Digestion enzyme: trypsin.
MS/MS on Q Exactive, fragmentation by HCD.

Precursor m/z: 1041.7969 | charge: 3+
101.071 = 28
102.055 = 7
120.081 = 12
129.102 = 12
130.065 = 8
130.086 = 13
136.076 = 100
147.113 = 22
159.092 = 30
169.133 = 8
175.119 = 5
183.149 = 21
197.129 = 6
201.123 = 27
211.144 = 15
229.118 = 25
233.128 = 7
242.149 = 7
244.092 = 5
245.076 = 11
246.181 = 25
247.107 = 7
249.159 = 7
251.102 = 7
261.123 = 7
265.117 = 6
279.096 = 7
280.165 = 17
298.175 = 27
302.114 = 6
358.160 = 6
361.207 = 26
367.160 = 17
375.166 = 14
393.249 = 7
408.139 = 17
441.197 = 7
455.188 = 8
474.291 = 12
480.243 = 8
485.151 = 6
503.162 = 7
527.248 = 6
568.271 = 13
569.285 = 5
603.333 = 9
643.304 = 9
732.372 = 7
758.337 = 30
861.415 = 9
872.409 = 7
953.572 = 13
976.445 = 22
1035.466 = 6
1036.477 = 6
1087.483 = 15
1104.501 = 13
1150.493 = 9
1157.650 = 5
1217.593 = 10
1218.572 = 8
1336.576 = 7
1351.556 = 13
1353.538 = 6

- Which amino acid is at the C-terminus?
  It is lysine (K).

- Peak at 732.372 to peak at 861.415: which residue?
  Observed difference: 129.043. Matching residue: glutamate (E). Residue mass: 129.043.

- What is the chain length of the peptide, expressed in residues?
  25 residues in total.

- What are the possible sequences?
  {"YTQPPGDLYDWYEDYLQDEEEIDVK": "very strong, 99%"}

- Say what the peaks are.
  101.071 Imm-Q; 102.055 Imm-E; 129.102 y(1)-18; 130.086 y(1)-17; 136.076 Imm-Y; 147.113 y(1); 159.092 Imm-W; 201.123 DL-28 internal; 229.118 DL internal; 242.149 LQ internal; 244.092 QD internal; 245.076 ED internal; 246.181 y(2); 247.107 b(2)-18; 251.102 YD-28 internal; 265.117 b(2); 279.096 YD internal; 302.114 DW internal; 358.160 EID internal; 361.207 y(3); 367.160 PPGD internal; 375.166 b(3)-18; 408.139 YED internal; 474.291 y(4); 480.243 PPGDL internal; 503.162 DEEE internal; 603.333 y(5); 643.304 PPGDLY internal; 732.372 y(6); 861.415 y(7); 872.409 b(8); 976.445 y(8); 1035.466 b(9); 1036.477 b(9)+i; 1087.483 y(9)-17; 1104.501 y(9); 1150.493 b(10); 1217.593 y(10); 1336.576 b(11)

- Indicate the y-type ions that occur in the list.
  y1, y2, y3, y4, y5, y6, y7, y8, y9 and y10.